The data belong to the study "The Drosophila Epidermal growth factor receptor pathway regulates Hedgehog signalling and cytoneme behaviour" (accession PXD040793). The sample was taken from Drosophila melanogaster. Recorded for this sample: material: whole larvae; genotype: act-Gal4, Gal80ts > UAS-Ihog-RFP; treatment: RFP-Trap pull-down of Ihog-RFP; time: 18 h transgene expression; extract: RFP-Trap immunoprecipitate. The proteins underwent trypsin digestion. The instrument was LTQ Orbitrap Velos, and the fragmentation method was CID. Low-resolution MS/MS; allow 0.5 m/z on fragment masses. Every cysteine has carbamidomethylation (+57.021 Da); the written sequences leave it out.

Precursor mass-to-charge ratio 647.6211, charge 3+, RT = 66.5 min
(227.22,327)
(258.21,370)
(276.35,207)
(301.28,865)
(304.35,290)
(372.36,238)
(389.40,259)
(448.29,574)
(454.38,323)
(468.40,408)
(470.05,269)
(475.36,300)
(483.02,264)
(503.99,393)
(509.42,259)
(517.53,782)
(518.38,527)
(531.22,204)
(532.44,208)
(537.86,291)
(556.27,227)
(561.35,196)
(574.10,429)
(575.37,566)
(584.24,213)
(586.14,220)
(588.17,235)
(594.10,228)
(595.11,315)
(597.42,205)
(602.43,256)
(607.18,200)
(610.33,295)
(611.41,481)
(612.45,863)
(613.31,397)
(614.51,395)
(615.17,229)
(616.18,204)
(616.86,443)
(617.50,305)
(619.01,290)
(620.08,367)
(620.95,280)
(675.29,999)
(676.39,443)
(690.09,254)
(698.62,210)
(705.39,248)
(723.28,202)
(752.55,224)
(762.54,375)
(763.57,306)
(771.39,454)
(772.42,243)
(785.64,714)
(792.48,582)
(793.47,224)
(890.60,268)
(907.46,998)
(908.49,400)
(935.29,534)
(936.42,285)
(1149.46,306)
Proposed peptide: RDCNEPYVDYPVEER - firm, 99%
Modified residues: only the fixed ones
Calculated mass: 1939.8370 Da
Precursor mass error: +2.3 ppm
Explained intensity: 32%
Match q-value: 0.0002
Protein match: Melanization protease 1 (MP1, A0A126GUP6)
Taxon: Drosophila melanogaster
Measured neutral mass: 1939.841 Da
Order not shown by the fragments: R1-N4, P6-Y7, Y10-P11, V12-E13, E14-R15
Assignments:
b5 675.29
y7 907.46
y6 792.48
b9++ 575.37
b7 935.29
b5 isotope 676.39
b7++ 468.40
y7 isotope 908.49
y8++ 503.99
y7++ 454.38
b9 1149.46
y2 304.35
b7 isotope 936.42
b11++ 705.39
y6 isotope 793.47
y11++ 698.62
y4 532.44